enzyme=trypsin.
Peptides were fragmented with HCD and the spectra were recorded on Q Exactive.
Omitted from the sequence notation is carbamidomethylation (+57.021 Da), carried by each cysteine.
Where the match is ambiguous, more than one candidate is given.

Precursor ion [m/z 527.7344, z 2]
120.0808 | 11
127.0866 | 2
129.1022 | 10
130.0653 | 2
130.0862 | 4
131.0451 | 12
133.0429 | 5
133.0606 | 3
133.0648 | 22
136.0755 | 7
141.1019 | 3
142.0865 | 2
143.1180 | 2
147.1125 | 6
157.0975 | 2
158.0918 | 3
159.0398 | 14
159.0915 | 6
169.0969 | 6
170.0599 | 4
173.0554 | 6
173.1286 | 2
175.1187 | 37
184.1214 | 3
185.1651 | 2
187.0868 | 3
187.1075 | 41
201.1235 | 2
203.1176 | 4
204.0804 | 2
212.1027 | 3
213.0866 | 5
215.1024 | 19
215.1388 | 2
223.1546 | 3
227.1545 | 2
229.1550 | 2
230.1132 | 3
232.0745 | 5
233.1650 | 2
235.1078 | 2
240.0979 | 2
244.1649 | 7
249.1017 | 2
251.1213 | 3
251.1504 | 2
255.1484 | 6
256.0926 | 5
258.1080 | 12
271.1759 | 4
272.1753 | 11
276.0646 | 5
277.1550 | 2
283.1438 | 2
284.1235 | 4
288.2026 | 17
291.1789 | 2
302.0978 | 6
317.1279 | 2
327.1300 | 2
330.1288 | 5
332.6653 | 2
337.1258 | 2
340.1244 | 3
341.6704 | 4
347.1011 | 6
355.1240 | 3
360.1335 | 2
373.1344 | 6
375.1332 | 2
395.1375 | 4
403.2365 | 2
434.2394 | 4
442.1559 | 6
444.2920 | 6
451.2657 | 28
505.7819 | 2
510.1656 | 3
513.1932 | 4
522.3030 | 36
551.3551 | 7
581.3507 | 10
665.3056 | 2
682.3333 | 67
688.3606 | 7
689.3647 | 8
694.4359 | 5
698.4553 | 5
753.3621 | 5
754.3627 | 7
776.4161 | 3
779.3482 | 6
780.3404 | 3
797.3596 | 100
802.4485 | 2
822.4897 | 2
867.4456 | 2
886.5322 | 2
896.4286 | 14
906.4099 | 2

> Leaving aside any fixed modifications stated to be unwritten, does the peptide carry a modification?
Yes, the peptide is modified: carbamylation on the N-terminus.

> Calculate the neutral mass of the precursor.
From (m/z − 1.00728) × 2 we get 1053.454 Da.

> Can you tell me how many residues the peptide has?
Peptide length = 8 residues.

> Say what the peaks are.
{"y1 +R": 175.1187, "y2 +L": 288.2026, "y3 +Y": 451.2657, "y4 +A": 522.3030, "y5 +C": 682.3333, "y5 2+": 341.6704, "y6 +D": 797.3596, "y7 +V": 896.4286, "b1 +(carb)-D": 159.0398, "b2 +V": 258.1080, "b3 +D": 373.1344, "y1-NH3": 158.0918, "y2-NH3": 271.1759, "y3-NH3": 434.2394, "y5-NH3": 665.3056, "y6-H2O": 779.3482, "y6-NH3": 780.3404, "b2-H2O": 240.0979, "b3-H2O": 355.1240, "a1": 131.0451, "a2": 230.1132, "VD-CO internal": 187.1075, "CA-CO internal": 204.0804, "VD internal": 215.1024, "CA internal": 232.0745, "AY internal": 235.1078, "DC internal": 276.0646, "YL internal": 277.1550, "DCA internal": 347.1011, "VDC internal": 375.1332, "CAY internal": 395.1375, "DCAY internal": 510.1656, "imm C(cam)": 133.0429, "imm Y": 136.0755}

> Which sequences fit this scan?
(carb)-DVDCAYLR - 90%

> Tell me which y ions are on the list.
y1, y2, y3, y4, y5, y6 and y7.

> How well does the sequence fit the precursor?
Calculated m/z: 527.7347; error: -0.7 ppm.